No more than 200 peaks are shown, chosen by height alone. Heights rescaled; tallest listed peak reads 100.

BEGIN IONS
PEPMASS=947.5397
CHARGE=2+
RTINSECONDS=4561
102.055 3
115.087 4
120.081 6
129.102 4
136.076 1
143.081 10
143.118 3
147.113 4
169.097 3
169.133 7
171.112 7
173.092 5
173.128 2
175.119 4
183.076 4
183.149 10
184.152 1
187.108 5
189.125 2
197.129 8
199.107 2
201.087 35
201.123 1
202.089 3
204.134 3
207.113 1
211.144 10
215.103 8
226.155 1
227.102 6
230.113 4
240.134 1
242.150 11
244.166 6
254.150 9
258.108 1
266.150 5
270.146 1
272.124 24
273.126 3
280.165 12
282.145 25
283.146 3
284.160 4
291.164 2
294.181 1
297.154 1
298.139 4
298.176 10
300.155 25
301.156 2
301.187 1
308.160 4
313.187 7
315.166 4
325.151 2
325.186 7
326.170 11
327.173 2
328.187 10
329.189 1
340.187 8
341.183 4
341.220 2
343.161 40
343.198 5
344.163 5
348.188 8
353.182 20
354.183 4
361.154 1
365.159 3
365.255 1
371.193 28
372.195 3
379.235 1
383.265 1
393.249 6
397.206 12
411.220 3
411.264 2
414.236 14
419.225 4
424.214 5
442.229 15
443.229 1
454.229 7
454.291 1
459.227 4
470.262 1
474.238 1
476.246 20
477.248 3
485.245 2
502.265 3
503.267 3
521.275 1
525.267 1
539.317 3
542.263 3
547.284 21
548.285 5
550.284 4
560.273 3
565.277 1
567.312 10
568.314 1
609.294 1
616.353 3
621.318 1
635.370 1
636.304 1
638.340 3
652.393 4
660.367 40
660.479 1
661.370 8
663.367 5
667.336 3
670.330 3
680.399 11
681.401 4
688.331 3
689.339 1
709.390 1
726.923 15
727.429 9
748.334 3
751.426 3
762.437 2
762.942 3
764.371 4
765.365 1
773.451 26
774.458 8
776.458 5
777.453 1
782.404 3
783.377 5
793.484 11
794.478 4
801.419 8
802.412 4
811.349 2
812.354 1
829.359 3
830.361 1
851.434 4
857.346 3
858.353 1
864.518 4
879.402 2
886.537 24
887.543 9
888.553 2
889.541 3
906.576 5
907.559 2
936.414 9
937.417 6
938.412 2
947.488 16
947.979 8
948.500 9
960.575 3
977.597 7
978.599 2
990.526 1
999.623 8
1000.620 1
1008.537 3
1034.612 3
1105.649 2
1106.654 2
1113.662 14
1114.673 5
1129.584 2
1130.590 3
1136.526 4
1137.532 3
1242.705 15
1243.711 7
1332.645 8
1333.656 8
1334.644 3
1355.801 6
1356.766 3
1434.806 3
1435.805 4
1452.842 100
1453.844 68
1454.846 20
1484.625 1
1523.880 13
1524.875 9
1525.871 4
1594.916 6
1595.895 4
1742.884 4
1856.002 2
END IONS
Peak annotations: 147.113 y1, 204.134 y2, 291.164 y3, 348.188 y4, 419.225 y5, 476.246 y6, 547.284 y7, 660.367 y8, 773.451 y9, 886.537 y10, 999.623 y11, 1113.662 y12, 1242.705 y13, 1355.801 y14, 1452.842 y15, 726.923 y15++, 1523.880 y16, 762.437 y16++, 1594.916 y17, 201.087 b2, 300.155 b3, 371.193 b4, 442.229 b5, 1008.537 b10, 129.102 y1-H2O, 187.108 y2-NH3, 1435.805 y15-NH3, 183.076 b2-H2O, 282.145 b3-H2O, 353.182 b4-H2O, 521.275 b6-H2O, 990.526 b10-H2O, 102.055 a1, 173.092 a2, 343.198 a4, 414.236 a5, 115.087 int(AA-CO), 143.081 int(AA), 143.118 int(AV-CO), 169.097 int(AP), 171.112 int(AV), 183.149 int(PL-CO), 211.144 int(PL), 240.134 int(AAP), 242.150 int(AVA), 313.187 int(AVAA), 340.187 int(PLE), 341.220 int(NLL), 454.229 int(PLEN), 470.262 int(LENL), 567.312 int(PLENL), 680.399 int(PLENLL), 184.152 int(PL-CO) isotope, 202.089 b2 isotope, 283.146 b3-H2O isotope, 301.156 b3 isotope, 354.183 b4-H2O isotope, 372.195 b4 isotope, 443.229 b5 isotope, 477.248 y6 isotope, 548.285 y7 isotope, 568.314 int(PLENL) isotope, 661.370 y8 isotope, 681.401 int(PLENLL) isotope, 727.429 y15++ isotope, 762.942 y16++ isotope, 774.458 y9 isotope, 887.543 y10 isotope, 888.553 y10 2nd isotope, 1000.620 y11 isotope, 1114.673 y12 isotope, 1243.711 y13 isotope, 1453.844 y15 isotope, 1454.846 y15 2nd isotope, 1524.875 y16 isotope, 1525.871 y16 2nd isotope
Putative peptide: EAVAAPLENLLILAGAGSGK (confident, 99%)
Elemental formula: C84H144N22O27; Calculated mass: 1893.0571 Da; Precursor mass error: +4.1 ppm; Matched intensity: 61%; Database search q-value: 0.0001; Species: Vibrio cholerae; Order not shown by the fragments: E1-A2

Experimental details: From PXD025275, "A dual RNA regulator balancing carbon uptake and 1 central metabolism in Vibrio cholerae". Sample source (organism): Vibrio cholerae O1 biovar El Tor str. N16961. Sample conditions: material: cell lysate immunoprecipitate; genotype: wild type with empty vector control; treatment: anti-FLAG pull-down; medium: LB; time: mid-log phase. Proteolysis: trypsin. Instrument = Q Exactive Plus; fragmentation = HCD.